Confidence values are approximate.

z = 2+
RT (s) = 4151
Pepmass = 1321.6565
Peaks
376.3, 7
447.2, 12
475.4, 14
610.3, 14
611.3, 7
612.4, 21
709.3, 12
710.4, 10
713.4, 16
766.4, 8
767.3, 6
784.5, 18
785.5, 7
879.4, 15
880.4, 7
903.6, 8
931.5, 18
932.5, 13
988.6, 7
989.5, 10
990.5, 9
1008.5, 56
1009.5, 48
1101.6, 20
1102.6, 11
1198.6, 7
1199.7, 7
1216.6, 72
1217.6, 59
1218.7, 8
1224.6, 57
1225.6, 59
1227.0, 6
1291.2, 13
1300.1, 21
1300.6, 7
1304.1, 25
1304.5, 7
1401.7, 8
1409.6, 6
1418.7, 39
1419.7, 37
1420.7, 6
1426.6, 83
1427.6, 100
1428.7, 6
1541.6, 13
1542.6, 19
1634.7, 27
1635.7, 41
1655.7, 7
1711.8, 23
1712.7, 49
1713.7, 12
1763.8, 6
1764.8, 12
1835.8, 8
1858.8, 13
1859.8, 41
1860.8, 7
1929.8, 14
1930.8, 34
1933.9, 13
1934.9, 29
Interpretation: (+304.21)-AVHTAFGLDSDTDEAVVYGGTGR, probability 0.99
Elemental formula: C108[13C]7H177N29[15N]2O40 | Calculated mass: 2641.2945 Da | Precursor mass error: +1.5 ppm | Matched intensity: 56% | Cleavages seen: 15 of 22 | Protein: Aspartokinase (KY5_4287, A0A291QCX7)
Labelled peaks:
- 376.3: b(1)
- 447.2: y(5)
- 475.4: b(2)
- 610.3: y(6)
- 611.3: y(6) iso1
- 612.4: b(3)
- 709.3: y(7)
- 713.4: b(4)
- 766.4: b(5)-H2O
- 784.5: b(5)
- 785.5: b(5) iso1
- 879.4: y(9)
- 880.4: y(9) iso1
- 903.6: a(6)
- 931.5: b(6)
- 932.5: b(6) iso1
- 988.6: b(7)
- 1008.5: y(10)
- 1101.6: b(8)
- 1102.6: b(8) iso1
- 1198.6: b(9)-H2O
- 1199.7: b(9)-NH3
- 1216.6: b(9)
- 1217.6: b(9) iso1
- 1224.6: y(12)
- 1401.7: b(11)-NH3
- 1409.6: y(14)-NH3
- 1418.7: b(11)
- 1419.7: b(11) iso1
- 1426.6: y(14)
- 1541.6: y(15)
- 1634.7: b(13)
- 1711.8: y(17)
- 1763.8: b(14)
- 1858.8: y(18)
- 1929.8: y(19)
- 1933.9: b(16)

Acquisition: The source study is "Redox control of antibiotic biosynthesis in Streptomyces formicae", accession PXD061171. Sample origin: Streptomyces formicae. Sample conditions: material: whole-cell biomass; medium: SFM agar; time: 5 days growth. The proteins had been digested by trypsin. The instrument in this experiment was Orbitrap Eclipse; ions were fragmented by CID. Expect fragment mass errors of up to 0.5 m/z.